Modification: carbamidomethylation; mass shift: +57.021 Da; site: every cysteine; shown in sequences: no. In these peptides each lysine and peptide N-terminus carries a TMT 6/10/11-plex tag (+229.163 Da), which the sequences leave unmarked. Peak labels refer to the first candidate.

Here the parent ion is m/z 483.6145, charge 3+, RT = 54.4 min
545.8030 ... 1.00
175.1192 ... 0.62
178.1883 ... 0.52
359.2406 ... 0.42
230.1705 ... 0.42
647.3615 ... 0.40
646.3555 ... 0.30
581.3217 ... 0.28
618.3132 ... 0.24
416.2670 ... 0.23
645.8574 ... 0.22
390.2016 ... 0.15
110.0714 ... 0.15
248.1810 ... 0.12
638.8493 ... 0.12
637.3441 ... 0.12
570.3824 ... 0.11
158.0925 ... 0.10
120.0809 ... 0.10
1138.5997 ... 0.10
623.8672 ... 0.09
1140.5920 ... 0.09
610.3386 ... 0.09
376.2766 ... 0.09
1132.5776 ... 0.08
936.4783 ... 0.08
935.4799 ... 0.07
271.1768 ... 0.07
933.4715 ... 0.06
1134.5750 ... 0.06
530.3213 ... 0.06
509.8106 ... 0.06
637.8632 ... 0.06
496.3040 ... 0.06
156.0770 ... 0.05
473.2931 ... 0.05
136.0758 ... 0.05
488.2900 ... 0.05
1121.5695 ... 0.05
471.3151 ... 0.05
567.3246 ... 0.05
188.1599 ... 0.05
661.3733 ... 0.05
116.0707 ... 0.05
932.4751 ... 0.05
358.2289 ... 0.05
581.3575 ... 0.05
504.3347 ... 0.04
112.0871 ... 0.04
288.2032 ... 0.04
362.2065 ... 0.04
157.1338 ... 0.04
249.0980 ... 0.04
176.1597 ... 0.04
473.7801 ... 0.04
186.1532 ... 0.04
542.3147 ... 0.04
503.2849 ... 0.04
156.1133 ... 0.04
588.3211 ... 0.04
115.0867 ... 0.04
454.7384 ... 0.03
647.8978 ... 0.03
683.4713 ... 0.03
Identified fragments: y1 at 175.1192, y2 at 288.2032, y3 at 359.2406, y5++ at 416.2670, y6++ at 473.7801, y7++ at 530.3213, b1 at 390.2016, b2 at 503.2849, b3 at 618.3132, b4++ at 488.2900, b5++ at 545.8030, b6++ at 581.3217, b7++ at 637.8632, y1-NH3 at 158.0925, y2-NH3 at 271.1768, a1 at 362.2065, internal DK at 473.2931, internal DKD at 588.3211, imm. R-NH3 at 112.0871, intact tag at 230.1705
Sequence: CLDKDALR
Estimated probability: 99%
Modified residues: only the fixed ones
Theoretical neutral mass: 1447.8223 Da
Matched intensity: 50%
Bond coverage: 7 of 7
Organism: Homo sapiens
Neutral mass: 1447.822 Da
Specificity: one end was not made by the enzyme

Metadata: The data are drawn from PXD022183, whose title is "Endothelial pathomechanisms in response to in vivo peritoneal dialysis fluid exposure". In terms of species, the sample is from Homo sapiens. Digestion: trypsin. Precursors were fragmented using HCD; instrument: Q Exactive.